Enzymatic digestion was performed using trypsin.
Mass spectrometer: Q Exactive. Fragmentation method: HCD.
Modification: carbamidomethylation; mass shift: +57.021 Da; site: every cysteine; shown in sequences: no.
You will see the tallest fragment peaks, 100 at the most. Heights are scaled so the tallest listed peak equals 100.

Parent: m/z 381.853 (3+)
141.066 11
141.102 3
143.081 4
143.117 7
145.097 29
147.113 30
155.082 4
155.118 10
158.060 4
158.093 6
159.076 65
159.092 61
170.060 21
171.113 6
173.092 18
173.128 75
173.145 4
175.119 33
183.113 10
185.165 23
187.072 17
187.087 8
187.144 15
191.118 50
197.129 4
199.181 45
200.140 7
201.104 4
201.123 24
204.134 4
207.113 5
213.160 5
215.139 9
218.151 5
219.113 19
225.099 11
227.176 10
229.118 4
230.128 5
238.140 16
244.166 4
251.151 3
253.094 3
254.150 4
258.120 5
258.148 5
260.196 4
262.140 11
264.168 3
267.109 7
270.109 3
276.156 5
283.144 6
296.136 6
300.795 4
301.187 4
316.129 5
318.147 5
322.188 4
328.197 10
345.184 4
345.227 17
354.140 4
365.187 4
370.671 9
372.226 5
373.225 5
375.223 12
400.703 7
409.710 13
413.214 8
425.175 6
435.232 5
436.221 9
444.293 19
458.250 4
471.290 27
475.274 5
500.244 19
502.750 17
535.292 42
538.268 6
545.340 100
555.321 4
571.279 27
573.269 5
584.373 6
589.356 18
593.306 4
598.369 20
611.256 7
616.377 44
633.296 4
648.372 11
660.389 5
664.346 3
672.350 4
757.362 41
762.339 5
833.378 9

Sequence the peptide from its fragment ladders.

Precursor neutral mass is 1142.537 Da (m/z 381.853, charge state 3+).

From the C-terminus, the y series, with water plus one proton (19.018) as its origin:
y1 147.113: +128.095 = K
y2 276.156: +129.043 = E
y3 413.214: +137.058 = H
y4 500.244: +87.030 = S
y5 571.279: +71.035 = A
y6 757.362: +186.083 = W
MH+ - last y ion: 386.18 = an unresolved gap

b series read N-terminus first; origin at a proton (1.007):
b 187.072: +186.065 = maybe W, or A + D, or E + G; order not shown
b 573.269: +386.197 = an unresolved gap

Between the cleavages of b 187.072 and y 757.362, by the precursor mass: 200.12 = maybe L/I + S, or T + V; order not shown

Putting the steps together: <186.065><200.12>WASHEK. This is not a full sequence.

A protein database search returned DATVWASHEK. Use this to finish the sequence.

DA accounts for the 186.065 gap (calc. 186.064).
TV accounts for the 200.12 gap (calc. 200.116).
Its calculated mass is 1142.536 Da, and the precursor gives 1142.537.

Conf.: secure, 99%
Fragment ions: 147.11 (y1) | 159.08 (a2) | 159.09 (W immonium) | 187.07 (b2) | 207.11 (y3++) | 258.15 (y2-H2O) | 270.11 (b3-H2O) | 276.16 (y2) | 296.14 (int(ASH)) | 354.14 (int(SHE)) | 370.67 (y6-NH3++) | 413.21 (y3) | 425.18 (int(ASHE)) | 500.24 (y4) | 571.28 (y5) | 573.27 (b5) | 757.36 (y6)